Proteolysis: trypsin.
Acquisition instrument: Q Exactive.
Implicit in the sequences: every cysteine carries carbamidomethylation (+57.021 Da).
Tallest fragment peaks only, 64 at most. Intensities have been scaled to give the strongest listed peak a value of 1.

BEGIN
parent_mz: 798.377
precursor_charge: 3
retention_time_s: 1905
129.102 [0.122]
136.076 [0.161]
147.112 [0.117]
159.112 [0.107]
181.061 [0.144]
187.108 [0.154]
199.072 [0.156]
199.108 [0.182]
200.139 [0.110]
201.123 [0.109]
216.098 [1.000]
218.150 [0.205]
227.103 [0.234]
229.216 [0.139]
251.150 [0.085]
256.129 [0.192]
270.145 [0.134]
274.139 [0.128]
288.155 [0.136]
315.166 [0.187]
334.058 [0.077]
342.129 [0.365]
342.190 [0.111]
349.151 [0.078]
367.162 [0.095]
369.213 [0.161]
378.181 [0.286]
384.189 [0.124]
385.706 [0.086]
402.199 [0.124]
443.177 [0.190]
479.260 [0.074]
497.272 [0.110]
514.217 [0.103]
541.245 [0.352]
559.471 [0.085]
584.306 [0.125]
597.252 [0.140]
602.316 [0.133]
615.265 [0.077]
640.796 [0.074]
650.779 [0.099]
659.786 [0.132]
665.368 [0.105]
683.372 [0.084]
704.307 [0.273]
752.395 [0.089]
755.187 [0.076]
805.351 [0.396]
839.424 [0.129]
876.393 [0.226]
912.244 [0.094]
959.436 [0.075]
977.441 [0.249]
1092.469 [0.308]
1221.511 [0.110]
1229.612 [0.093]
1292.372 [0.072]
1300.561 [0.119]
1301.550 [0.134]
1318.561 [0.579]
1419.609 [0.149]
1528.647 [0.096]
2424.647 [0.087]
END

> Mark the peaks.
147.112 → y1
218.150 → y2
378.181 → y3
541.245 → y4
704.307 → y5
805.351 → y6
876.393 → y7
977.441 → y8
1092.469 → y9
1221.511 → y10
1318.561 → y11
659.786 → y11++
1419.609 → y12
216.098 → b2
315.166 → b3
402.199 → b4
602.316 → b6
129.102 → y1-H2O
200.139 → y2-H2O
201.123 → y2-NH3
959.436 → y8-H2O
1300.561 → y11-H2O
650.779 → y11-H2O++
199.072 → b2-NH3
384.189 → b4-H2O
497.272 → b5-H2O
584.306 → b6-H2O
683.372 → b7-H2O
159.112 → int(VS-CO)
187.108 → int(VS)
199.108 → int(TP)
227.103 → int(PE)
256.129 → int(SVS-H2O)
270.145 → int(SLS-H2O)
274.139 → int(SVS)
288.155 → int(SLS)
342.129 → int(PED)
443.177 → int(TPED)
514.217 → int(PEDTA)
615.265 → int(PEDTAT)
136.076 → immonium Y

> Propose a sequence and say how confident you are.
SQVSLSVSSVTPEDTATYYCAK
Assignment confidence: high, 99%
Competing matches: -

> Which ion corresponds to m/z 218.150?
Ion y2 is the peak at m/z 218.150: the last 2 residues (AK), charge 1+.

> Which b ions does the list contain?
b2, b3, b4 and b6.

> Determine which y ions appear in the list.
y1, y2, y3, y4, y5, y6, y7, y8, y9, y10, y11 and y12.